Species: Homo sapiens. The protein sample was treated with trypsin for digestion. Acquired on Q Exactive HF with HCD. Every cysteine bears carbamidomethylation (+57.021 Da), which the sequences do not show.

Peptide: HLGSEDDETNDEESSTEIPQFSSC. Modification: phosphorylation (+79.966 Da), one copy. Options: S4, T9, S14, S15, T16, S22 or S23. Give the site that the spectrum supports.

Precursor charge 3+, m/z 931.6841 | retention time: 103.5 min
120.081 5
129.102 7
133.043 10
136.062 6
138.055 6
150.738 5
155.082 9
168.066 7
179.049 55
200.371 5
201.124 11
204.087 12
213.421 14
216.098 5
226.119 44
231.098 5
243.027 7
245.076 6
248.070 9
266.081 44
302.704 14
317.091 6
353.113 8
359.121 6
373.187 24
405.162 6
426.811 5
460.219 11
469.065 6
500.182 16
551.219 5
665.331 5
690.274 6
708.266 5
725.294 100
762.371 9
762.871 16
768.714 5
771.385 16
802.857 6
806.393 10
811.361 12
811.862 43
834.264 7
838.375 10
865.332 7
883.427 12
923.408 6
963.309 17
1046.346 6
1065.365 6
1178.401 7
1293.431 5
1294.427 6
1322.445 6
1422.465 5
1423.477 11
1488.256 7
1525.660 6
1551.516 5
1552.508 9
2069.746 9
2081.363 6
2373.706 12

The modification lies on S4, hence HLGS[+79.9663]EDDETNDEESSTEIPQFSSC. Fits S4, not T9: b7 at 834.264 and b8 at 963.309. The site that agrees with b7 at 834.264, b8 at 963.309 and b10 at 1178.401 is S4 and not S14. b7 at 834.264, b8 at 963.309 and b10 at 1178.401 can be matched with the modification on S4, but not with it on S15.

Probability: 99%
Peak identities: 120.081 = immonium F, 133.043 = immonium C(cam), 179.049 = y1, 216.098 = int(TN), 226.119 = int(PQ), 231.098 = int(ET), 245.076 = int(ED), 248.070 = y2-18, 266.081 = y2, 353.113 = y3, 359.121 = int(NDE), 373.187 = int(PQF), 405.162 = int(ESST), 460.219 = int(PQFS), 500.182 = y4, 708.266 = y6-17, 725.294 = y6, 834.264 = b7, 838.375 = y7, 865.332 = b8-98, 963.309 = b8, 1046.346 = b9-18, 1178.401 = b10, 1293.431 = b11, 1294.427 = b11 13C, 1422.465 = b12, 1551.516 = b13, 1552.508 = b13 13C